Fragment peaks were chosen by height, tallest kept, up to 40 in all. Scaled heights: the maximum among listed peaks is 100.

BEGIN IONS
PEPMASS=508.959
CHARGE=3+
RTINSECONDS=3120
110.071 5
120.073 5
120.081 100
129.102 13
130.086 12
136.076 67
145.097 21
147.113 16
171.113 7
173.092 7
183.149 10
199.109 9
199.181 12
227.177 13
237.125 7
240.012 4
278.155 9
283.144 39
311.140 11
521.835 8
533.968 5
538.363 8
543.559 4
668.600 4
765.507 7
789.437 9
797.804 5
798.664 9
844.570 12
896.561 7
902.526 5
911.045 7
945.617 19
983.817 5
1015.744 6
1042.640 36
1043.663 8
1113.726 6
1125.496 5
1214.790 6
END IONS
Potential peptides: {"FYTAPTAIRLLMK": "90%"}
Monoisotopic mass: 1523.8534 Da
Order taken from the database: F1-Y2, T3-A4, P5-L11
Fragment ions:
- y1, 147.11
- y2, 278.16
- y9, 1042.64
- b2, 311.14
- y1-H2O, 129.10
- y1-NH3, 130.09
- a2, 283.14
- int. TA-CO, 145.10
- int. PT-CO, 171.11
- int. TA, 173.09
- int. PT, 199.11
- int. LL-CO, 199.18
- int. LL, 227.18
- immonium F, 120.08
- immonium Y, 136.08

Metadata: The sample was obtained from Homo sapiens. Enzyme used for proteolysis: trypsin. Precursors were fragmented using HCD.